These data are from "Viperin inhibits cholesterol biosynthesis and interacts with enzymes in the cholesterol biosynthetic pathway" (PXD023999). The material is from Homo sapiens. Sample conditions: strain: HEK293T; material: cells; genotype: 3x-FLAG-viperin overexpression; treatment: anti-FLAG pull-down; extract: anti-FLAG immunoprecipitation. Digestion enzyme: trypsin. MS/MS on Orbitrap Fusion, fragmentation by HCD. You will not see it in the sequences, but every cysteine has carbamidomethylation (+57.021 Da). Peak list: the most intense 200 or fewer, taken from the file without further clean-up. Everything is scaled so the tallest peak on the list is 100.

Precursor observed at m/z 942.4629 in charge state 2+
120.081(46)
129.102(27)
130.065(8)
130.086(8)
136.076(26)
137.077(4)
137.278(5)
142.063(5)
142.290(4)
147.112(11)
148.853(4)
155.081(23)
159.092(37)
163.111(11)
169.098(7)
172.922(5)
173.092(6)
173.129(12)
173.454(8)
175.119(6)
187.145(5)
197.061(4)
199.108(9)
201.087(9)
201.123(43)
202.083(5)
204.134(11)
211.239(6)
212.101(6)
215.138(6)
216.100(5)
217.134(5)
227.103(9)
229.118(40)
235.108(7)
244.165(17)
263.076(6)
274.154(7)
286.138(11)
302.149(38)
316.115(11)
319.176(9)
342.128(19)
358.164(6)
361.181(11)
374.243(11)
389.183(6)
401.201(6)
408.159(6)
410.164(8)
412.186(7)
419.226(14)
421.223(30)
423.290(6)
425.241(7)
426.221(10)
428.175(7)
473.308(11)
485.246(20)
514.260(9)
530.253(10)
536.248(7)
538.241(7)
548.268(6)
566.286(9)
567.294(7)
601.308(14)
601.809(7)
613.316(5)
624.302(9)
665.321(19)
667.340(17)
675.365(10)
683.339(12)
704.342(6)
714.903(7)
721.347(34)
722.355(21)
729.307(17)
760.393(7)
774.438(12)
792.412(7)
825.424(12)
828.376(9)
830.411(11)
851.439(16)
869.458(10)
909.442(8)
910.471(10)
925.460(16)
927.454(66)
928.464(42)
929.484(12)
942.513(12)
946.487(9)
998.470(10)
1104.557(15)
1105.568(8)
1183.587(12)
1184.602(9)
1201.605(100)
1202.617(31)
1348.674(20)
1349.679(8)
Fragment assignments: 147.11 -> y1 | 204.13 -> y2 | 374.24 -> y4 | 473.31 -> y5 | 675.37 -> y7 | 774.44 -> y8 | 946.49 -> y10 | 1104.56 -> y12 | 1201.61 -> y13 | 601.31 -> y13(2+) | 1348.67 -> y14 | 825.42 -> y17(2+) | 235.11 -> b2 | 389.18 -> b4 | 536.25 -> b5 | 129.10 -> y1-H2O | 130.09 -> y1-NH3 | 1183.59 -> y13-H2O | 216.10 -> int. GTG | 302.15 -> int. PGF | 401.20 -> int. VSDV | 428.18 -> int. PGTGD | 120.08 -> Imm-F | 601.81 -> y13(2+) 13C | 1105.57 -> y12 13C | 1202.62 -> y13 13C | 1349.68 -> y14 13C
Match: FSPGFFPGTGDVSDVGLGK
Probability correct: 99%
Chemical formula: C87H126N20O27; Precursor mass error: +0.6 ppm; Intensity explained: 32%; Bond coverage: 12 of 18; Measured neutral mass: 1882.911 Da; Order not fixed by the main ion series: F1-S2, P3-G4, G8-T9, G10-D11, S13-D14, G16-L17